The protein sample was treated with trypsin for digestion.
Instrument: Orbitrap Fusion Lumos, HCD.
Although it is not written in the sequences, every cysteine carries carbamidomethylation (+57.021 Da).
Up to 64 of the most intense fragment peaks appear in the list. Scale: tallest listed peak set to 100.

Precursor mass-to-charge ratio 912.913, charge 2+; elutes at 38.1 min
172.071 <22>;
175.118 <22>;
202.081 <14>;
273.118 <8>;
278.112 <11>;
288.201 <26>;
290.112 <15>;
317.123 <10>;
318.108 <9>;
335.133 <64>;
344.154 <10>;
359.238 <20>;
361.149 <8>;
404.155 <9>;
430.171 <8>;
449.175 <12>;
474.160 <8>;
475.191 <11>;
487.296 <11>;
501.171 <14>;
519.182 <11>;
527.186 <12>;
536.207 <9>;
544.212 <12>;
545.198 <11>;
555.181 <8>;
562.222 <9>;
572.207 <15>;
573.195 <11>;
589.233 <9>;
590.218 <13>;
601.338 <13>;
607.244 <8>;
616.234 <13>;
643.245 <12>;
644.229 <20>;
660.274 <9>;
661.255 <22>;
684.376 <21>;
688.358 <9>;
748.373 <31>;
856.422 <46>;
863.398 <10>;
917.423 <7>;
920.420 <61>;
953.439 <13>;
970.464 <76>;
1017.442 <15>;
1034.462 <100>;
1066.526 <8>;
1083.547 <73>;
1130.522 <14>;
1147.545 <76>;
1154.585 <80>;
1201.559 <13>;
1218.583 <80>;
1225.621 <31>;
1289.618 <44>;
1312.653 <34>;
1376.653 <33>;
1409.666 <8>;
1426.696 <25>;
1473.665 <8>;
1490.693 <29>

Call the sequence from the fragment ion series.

A neutral mass of 1823.811 Da follows from the precursor at m/z 912.913 with charge 2+.

y ions in order from the C-terminus, measured from water plus a proton (19.018):
y1 175.118: +156.100 = R
y2 288.201: +113.083 = L/I
y3 359.238: +71.037 = A
y4 487.296: +128.058 = Q
y5 601.338: +114.042 = N
y6 748.373: +147.035 = M(+15.99)
y7 863.398: +115.025 = D
y8 920.420: +57.022 = G
y9 1034.462: +114.042 = N
y10 1147.545: +113.083 = L/I
y11 1218.583: +71.038 = A
y12 1289.618: +71.035 = A
y13 1376.653: +87.035 = S
y14 1490.693: +114.040 = N
From the end of the y ladder to the whole peptide (MH+): 334.13 = a stretch that the mass alone does not identify

b ions read from the N-terminal end; the starting point is a proton (1.007):
b2 172.071: +171.064 = a gap, perhaps G + N
b3 335.133: +163.062 = Y
b4 449.175: +114.042 = N
b5 536.207: +87.032 = S
b6 607.244: +71.037 = A

Reading, N- to C-terminus: [171.064 Da]YNSAALNGDM(ox)NQALR (unresolved stretches are given as masses). Leu and Ile weigh the same, so both are written L.

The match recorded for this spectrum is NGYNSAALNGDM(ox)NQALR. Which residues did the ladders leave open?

The gap of 171.064 is NG, calculated 171.064.
Total: 1823.822 Da calculated, 1823.811 Da from the precursor.

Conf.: 99%
Interpreted peaks:
m/z 172.07: b2
m/z 175.12: y1
m/z 202.08: int NS
m/z 273.12: int NSA
m/z 278.11: int YN
m/z 288.20: y2
m/z 317.12: b3-18
m/z 318.11: b3-17
m/z 335.13: b3
m/z 344.15: int NSAA
m/z 359.24: y3
m/z 449.18: b4
m/z 487.30: y4
m/z 519.18: b5-17
m/z 536.21: b5
m/z 589.23: b6-18
m/z 590.22: b6-17
m/z 601.34: y5
m/z 607.24: b6
m/z 660.27: b7-18
m/z 661.26: b7-17
m/z 684.38: y6-64
m/z 748.37: y6
m/z 856.42: y8-64
m/z 863.40: y7
m/z 920.42: y8
m/z 970.46: y9-64
m/z 1017.44: y9-17
m/z 1034.46: y9
m/z 1083.55: y10-64
m/z 1130.52: y10-17
m/z 1147.55: y10
m/z 1154.59: y11-64
m/z 1201.56: y11-17
m/z 1218.58: y11
m/z 1225.62: y12-64
m/z 1289.62: y12
m/z 1312.65: y13-64
m/z 1376.65: y13
m/z 1426.70: y14-64
m/z 1473.67: y14-17
m/z 1490.69: y14